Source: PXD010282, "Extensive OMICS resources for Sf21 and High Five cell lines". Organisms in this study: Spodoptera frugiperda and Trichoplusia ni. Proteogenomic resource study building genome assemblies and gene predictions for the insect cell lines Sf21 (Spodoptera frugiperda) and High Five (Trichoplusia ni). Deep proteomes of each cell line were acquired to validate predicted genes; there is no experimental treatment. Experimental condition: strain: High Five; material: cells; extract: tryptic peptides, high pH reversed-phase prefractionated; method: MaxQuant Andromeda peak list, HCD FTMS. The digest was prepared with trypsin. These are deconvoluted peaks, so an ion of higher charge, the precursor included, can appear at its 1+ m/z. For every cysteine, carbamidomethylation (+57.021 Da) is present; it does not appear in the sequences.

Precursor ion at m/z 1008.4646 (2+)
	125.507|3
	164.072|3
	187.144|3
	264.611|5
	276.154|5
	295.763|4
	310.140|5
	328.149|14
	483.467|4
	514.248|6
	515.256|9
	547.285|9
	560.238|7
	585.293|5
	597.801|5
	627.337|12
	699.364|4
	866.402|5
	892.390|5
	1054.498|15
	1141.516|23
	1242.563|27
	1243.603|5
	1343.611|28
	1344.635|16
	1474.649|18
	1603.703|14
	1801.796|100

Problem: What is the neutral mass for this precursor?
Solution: Evaluating 2 × (m/z − 1.00728) gives 2014.915 Da.

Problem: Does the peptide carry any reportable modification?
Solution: Nope.

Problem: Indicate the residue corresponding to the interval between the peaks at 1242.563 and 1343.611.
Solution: They sit 101.048 apart, and that matches threonine (T) (residue mass 101.048).

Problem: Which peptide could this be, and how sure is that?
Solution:
1. LTPTEMTTSSTGFDRDEK (confidence 99%)

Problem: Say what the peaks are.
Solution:
ion	m/z
a2	187.144
y2	276.154
internal-PTE-H2O	310.140
internal-PTE	328.149
y4	547.285
internal-PTEMT	560.238
y7	866.402
y16-H2O(2+)	892.390
y10	1141.516
y11	1242.563
y12	1343.611
y13	1474.649
y14	1603.703
y16	1801.796

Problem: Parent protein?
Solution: Chromodomain-helicase-DNA-binding protein 7 (LOC113501251, A0A7E5WBN9, Trichoplusia ni), residues 3647 to 3664.

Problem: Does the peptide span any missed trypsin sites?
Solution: It contains 1, located after R15.

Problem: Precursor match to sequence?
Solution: m/z calculated: 1008.4650. Resulting error: -0.3 ppm.